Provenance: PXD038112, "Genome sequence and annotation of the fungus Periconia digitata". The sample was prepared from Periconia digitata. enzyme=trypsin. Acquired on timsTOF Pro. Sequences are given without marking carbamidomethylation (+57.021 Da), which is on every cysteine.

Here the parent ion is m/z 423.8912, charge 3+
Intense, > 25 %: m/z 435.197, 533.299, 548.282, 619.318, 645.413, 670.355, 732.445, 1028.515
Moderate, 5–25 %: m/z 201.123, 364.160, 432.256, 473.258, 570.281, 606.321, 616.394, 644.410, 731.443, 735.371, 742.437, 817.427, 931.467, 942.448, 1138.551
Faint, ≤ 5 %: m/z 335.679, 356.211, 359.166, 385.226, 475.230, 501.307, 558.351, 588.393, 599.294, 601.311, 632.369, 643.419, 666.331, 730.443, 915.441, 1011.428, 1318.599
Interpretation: IQPNFHGITSR (near certain)
Error: -8.5 ppm; Explained intensity: 34%; Bonds covered: 6 of 10; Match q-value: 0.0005; Source protein: Uncharacterized protein (PDIGIT_LOCUS4194, A0A9W4UAH7); Location: 137-147; Order not shown by the fragments: I1-Q2, G7-S10
Peak annotations: 548.282 is b(10)(2+); 1028.515 is y(9); 533.299 is y(5); 670.355 is y(6); 1138.551 is y(10)-H2O; 931.467 is y(8); 817.427 is y(7); 570.281 is y(10)-NH3(2+); 359.166 is int. PNF; 666.331 is int. PNFHGI; 335.679 is y(6)(2+)